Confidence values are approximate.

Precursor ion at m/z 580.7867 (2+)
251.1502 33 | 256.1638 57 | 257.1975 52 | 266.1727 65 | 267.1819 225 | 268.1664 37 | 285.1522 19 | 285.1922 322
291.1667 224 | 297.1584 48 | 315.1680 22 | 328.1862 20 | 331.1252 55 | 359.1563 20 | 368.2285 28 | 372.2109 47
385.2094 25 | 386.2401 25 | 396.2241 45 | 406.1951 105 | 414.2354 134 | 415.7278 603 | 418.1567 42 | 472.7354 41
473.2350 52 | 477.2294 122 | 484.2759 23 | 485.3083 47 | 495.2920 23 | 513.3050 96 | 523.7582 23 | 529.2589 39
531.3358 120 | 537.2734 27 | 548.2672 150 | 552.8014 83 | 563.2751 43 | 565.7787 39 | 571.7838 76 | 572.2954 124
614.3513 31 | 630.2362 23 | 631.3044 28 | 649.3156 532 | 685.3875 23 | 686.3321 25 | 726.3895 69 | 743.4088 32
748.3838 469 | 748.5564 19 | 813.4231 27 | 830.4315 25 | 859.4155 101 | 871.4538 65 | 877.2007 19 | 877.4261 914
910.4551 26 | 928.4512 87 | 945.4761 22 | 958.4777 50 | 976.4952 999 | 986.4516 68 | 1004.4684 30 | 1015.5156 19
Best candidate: SQDSPDSLRR (99%)
Modified residues: none
Formula: C45H77N17O19
Mass error: +0.6 ppm
Intensity explained: 19%
Bonds covered: 6 of 9
Peak annotations:
251.1502 33 ? | 256.1638 57 ? | 257.1975 52 ? | 266.1727 65 ? | 267.1819 225 ? | 268.1664 37 ? | 285.1522 19 ? | 285.1922 322 ?
291.1667 224 ? | 297.1584 48 ? | 315.1680 22 y5-NH3 2+ | 328.1862 20 ? | 331.1252 55 b3 | 359.1563 20 ? | 368.2285 28 ? | 372.2109 47 y6 2+
385.2094 25 ? | 386.2401 25 ? | 396.2241 45 ? | 406.1951 105 ? | 414.2354 134 ? | 415.7278 603 y7 2+ | 418.1567 42 b4 | 472.7354 41 ?
473.2350 52 y8 2+ | 477.2294 122 ? | 484.2759 23 ? | 485.3083 47 ? | 495.2920 23 ? | 513.3050 96 ? | 523.7582 23 ? | 529.2589 39 ?
531.3358 120 y4 | 537.2734 27 y9 2+ | 548.2672 150 ? | 552.8014 83 ? | 563.2751 43 ? | 565.7787 39 ? | 571.7838 76 prec-H2O 2+ | 572.2954 124 ?
614.3513 31 ? | 630.2362 23 b6 | 631.3044 28 ? | 649.3156 532 ? | 685.3875 23 ? | 686.3321 25 ? | 726.3895 69 y6-NH3 | 743.4088 32 y6
748.3838 469 ? | 748.5564 19 ? | 813.4231 27 y7-NH3 | 830.4315 25 ? | 859.4155 101 ? | 871.4538 65 ? | 877.2007 19 ? | 877.4261 914 ?
910.4551 26 ? | 928.4512 87 y8-NH3 | 945.4761 22 y8 | 958.4777 50 ? | 976.4952 999 ? | 986.4516 68 b9 | 1004.4684 30 ? | 1015.5156 19 ?
Looks chimeric with: GKVEVTAADGSK [z=2] - b3 = 285.19 | y3 = 291.17 | y4 = 406.20 | b4 = 414.24 | y5 = 477.23 | b5 = 513.31 | y6 = 548.27 | b6 = 614.35 | y7 = 649.32 | b7 = 685.39 | y8 = 748.38 | b9 = 871.45 | y9 = 877.43 | y10 = 976.50

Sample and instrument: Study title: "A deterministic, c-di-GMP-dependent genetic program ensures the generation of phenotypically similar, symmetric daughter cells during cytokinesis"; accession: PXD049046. Taxon: Myxococcus xanthus. Conditions of this sample: material: cells; treatment: biotin 100 µM and cephalexin 35 µg/ml; time: 4 h; medium: 1% CTT liquid medium; extract: streptavidin enrichment of biotinylated proteins, on-bead tryptic digest. Protease: trypsin. Mass spectrometer Orbitrap Exploris 480, fragmentation HCD.